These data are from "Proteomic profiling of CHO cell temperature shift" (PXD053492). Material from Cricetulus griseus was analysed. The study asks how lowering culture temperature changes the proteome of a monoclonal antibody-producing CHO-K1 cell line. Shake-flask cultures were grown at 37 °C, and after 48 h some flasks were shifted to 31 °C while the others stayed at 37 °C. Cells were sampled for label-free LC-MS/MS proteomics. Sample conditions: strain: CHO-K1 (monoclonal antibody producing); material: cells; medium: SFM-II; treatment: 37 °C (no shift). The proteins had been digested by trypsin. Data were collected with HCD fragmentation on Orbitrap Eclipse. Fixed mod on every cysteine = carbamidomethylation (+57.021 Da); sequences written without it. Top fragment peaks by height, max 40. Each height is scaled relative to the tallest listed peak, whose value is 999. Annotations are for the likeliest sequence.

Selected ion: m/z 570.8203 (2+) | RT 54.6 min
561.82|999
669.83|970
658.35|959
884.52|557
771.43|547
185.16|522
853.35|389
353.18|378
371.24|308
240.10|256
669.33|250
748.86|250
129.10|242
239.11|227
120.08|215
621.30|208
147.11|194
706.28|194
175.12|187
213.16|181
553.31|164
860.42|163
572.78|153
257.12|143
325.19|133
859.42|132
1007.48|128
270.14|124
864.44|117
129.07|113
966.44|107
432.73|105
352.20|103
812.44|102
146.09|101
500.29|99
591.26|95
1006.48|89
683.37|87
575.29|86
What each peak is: 561.82 = parent-H2O^2, 658.35 = y6, 884.52 = y8, 771.43 = y7, 353.18 = b3-NH3, 371.24 = y3, 240.10 = b2-NH3, 239.11 = b2-H2O, 175.12 = y1, 257.12 = b2, 352.20 = b3-H2O
ID: QQLLSAEPVR
Estimated confidence: 0.99
Share of listed intensity explained: 45%